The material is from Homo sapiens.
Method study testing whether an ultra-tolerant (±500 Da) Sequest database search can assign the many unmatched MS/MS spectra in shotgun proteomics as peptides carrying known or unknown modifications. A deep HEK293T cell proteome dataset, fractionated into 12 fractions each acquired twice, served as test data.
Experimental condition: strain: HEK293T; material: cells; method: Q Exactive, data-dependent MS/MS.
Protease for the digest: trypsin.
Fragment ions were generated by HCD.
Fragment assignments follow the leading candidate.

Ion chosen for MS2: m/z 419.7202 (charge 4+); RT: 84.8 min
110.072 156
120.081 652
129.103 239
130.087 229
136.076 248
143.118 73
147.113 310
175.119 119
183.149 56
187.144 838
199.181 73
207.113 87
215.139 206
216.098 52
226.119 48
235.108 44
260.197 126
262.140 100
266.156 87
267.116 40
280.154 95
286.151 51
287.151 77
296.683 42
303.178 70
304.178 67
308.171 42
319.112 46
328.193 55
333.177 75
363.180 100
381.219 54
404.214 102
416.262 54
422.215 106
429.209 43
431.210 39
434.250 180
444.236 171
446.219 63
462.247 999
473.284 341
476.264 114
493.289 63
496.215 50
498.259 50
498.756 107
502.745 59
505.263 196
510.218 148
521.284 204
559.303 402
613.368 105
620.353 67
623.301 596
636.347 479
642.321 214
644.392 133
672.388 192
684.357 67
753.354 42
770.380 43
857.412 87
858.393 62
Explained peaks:
y1 +K: 147.113
y2 +D: 262.140
y3 +A: 333.177
y4 +A: 404.214
y5 +T: 505.263
y6 +H: 642.321
y7 +Q: 770.380
y8 +S: 857.412
y8^2: 429.209
y9^2 +F: 502.745
b2 +FR: 304.178
b4 +AS: 462.247
b5 +P: 559.303
b5^2: 280.154
b6 +L: 672.388
y1-18: 129.103
y1-17: 130.087
y7-17: 753.354
b2-17: 287.151
b4-18: 444.236
a4: 434.250
a6: 644.392
FS-28 internal: 207.113
SQ internal: 216.098
FS internal: 235.108
immonium H: 110.072
immonium F: 120.081
Putative peptide: FRASPLFSQHTAADK (0.99)
Modified residues: none
Molecular formula: C75H114N22O22
Calculated mass: 1674.8478 Da
Neutral mass: 1674.852 Da
Residues whose order the peaks leave open: F1-R2, A3-S4